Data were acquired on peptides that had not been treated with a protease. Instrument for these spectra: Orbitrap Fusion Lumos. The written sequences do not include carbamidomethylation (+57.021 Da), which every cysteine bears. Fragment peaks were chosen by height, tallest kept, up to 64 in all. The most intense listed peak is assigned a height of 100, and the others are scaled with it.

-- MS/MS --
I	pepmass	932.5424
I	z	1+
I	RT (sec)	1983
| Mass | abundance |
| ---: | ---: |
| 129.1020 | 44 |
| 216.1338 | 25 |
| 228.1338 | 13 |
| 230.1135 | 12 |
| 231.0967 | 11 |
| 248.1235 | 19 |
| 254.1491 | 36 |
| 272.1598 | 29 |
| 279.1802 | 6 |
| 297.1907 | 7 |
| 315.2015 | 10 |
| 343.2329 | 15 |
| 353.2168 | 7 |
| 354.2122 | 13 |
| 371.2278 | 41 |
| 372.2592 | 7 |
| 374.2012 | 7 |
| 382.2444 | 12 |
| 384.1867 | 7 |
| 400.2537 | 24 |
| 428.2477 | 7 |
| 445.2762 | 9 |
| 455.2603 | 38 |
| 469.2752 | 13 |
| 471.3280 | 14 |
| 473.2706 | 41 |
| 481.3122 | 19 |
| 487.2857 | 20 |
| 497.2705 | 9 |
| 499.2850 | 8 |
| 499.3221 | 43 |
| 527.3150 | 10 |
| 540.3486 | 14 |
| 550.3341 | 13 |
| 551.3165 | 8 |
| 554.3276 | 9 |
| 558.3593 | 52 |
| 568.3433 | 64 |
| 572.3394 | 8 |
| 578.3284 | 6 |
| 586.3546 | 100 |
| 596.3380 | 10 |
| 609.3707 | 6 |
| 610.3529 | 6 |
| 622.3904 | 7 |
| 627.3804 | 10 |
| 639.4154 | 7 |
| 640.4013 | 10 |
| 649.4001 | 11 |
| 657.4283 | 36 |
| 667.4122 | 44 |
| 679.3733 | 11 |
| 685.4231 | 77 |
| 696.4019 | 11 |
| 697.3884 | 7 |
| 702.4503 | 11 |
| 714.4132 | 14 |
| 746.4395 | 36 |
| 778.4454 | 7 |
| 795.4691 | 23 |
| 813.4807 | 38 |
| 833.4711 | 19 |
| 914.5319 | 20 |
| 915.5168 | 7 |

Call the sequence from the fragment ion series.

The neutral mass of the precursor (m/z 932.5424, 1+) is 931.535 Da.

Starting from water plus a proton (19.018), the y series reads from the C-terminus:
y2 248.1235: +229.1057 = tentatively Q + T, order unknown
y 746.4395: +498.3160 = a gap of unknown composition
y 833.4711: +87.0316 = S
MH+ exceeds the last y ion by 99.07, corresponding to V

For the b series, read from the N-terminus and start from a proton (1.007):
b 315.2015: +314.1942 = tentatively K + W, order unknown
b 473.2706: +158.0691 = tentatively A + S, or G + T, order unknown
b 586.3546: +113.0840 = L/I
b 685.4231: +99.0685 = V
b 813.4807: +128.0576 = Q
Interval from the last b ion to the full peptide (MH+ less H2O): 101.05 = T

The complement of y 746.4395 lies 128.09 from b 315.2015: K

From these steps alone: VSK{158.0691}LVQT. Any L could be I.

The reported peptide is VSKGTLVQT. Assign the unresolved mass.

Gap 158.0691 -> GT (158.069)
Total: 931.534 Da calculated, 931.535 Da from the precursor.

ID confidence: 99%
Annotated peaks: 586.3546 [b6]; 685.4231 [b7]; 568.3433 [b6-H2O]; 558.3593 [a6]; 667.4122 [b7-H2O]; 371.2278 [GTLV internal]; 473.2706 [b5]; 455.2603 [b5-H2O]; 813.4807 [b8]; 657.4283 [a7]; 746.4395 [y7]; 254.1491 [GTL-H2O internal]; 272.1598 [GTL internal]; 216.1338 [SK internal]; 400.2537 [KGTL internal]; 795.4691 [b8-H2O]; 914.5319 [precursor-H2O]; 248.1235 [y2]; 833.4711 [y8]; 228.1338 [VQ internal]; 354.2122 [b4-H2O]; 230.1135 [y2-H2O]; 315.2015 [b3]; 445.2762 [a5]; 915.5168 [precursor-NH3]; 374.2012 [SKGT internal]